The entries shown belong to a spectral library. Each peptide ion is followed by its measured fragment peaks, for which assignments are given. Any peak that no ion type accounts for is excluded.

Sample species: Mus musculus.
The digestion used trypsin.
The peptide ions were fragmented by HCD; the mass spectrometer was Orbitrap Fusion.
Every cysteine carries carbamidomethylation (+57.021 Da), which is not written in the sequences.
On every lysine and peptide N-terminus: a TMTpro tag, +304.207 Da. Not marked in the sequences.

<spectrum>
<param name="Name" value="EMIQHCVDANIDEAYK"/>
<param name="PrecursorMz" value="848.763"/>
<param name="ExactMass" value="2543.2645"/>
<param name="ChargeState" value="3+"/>
<mz>806.442 659.318 614.385 451.321 552.270 110.071 929.492 678.383 472.255 565.299 751.859 694.837 685.422 943.502 434.258 601.804 814.464 1042.577 865.915 1156.623 375.134 512.194 298.098 305.216 808.402 1342.685 796.455 778.446 650.807 232.111 101.071 260.107 650.387 743.350 915.502 1227.655 537.303 1317.635 1601.776</mz>
<int>999 636 485 479 464 463 408 380 351 349 330 268 256 219 178 171 170 122 111 100 98 96 96 94 85 78 77 67 64 64 63 63 55 50 48 47 43 42 36</int>
<assignment>"b4" "b8^2" "y2" "y1" "b6^2" "Imm-H" "y5" "b3" "b5^2" "b2" "b10^2" "b9^2" "y3" "b5" "b1" "b7^2" "y4" "y6" "b12^2" "y7" "int(CVD)" "int(HCVD)" "int(HC)" "whole tag" "b11^2" "y9" "y4-H2O" "a4" "b8-NH3^2" "int(CV-CO)" "Imm-Q" "int(CV)" "a3" "b10-NH3^2" "a5" "y8" "a2" "b8" "y11"</assignment>
</spectrum>
Certainty: 99%

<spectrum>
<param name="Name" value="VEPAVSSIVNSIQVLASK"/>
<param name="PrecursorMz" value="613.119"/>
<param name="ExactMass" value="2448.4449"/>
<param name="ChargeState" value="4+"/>
<mz>701.418 533.328 609.391 538.355 451.322 722.475 956.540 800.487 821.546 404.285 673.423 305.215 949.604 974.553 242.151 283.142 200.140 341.219 1186.702 630.381 228.135 201.124 101.071 169.097 443.225 301.152 1069.628</mz>
<int>999 755 686 549 543 335 290 247 164 163 143 136 132 106 86 81 80 80 77 74 70 70 66 65 63 59 59</int>
<assignment>"b4" "b2" "y3" "y2" "y1" "y4" "b7-H2O" "b5" "y5" "b1" "a4" "whole tag" "y6" "b7" "int(IQ)" "int(VNS-H2O)" "int(QV-CO)" "int(IQV)" "b9" "b3" "int(QV)" "int(SI)" "Imm-Q" "int(PA)" "int(NSIQ)" "int(VNS)" "b8-H2O"</assignment>
</spectrum>
Certainty: 99%

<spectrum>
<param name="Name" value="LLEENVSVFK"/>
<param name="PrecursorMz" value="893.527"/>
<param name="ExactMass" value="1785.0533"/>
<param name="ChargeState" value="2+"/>
<mz>451.321 418.301 903.513 1002.582 305.216 390.305 598.390 1089.620 660.427 531.383 784.493 1071.607 789.472 120.081 885.023 697.459 1170.672</mz>
<int>999 758 683 498 464 445 429 381 379 341 309 248 238 236 226 223 204</int>
<assignment>"y1" "b1" "b5" "b6" "whole tag" "a1" "y2" "b7" "b3" "b2" "y4" "b7-H2O" "b4" "Imm-F" "precursor-NH3^2" "y3" "b8-H2O"</assignment>
</spectrum>
Certainty: 90%

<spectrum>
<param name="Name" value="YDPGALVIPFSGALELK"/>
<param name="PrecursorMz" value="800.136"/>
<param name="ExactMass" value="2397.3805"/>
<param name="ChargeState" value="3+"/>
<mz>451.323 808.422 120.082 921.505 1020.578 136.076 564.409 583.309 693.448 737.388 305.216 1133.657 468.283</mz>
<int>999 928 462 416 359 357 331 327 194 193 165 159 136</int>
<assignment>"y1" "b5" "Imm-F" "b6" "b7" "Imm-Y" "y2" "b2" "y3" "b4" "whole tag" "b8" "b1"</assignment>
</spectrum>
Certainty: 99%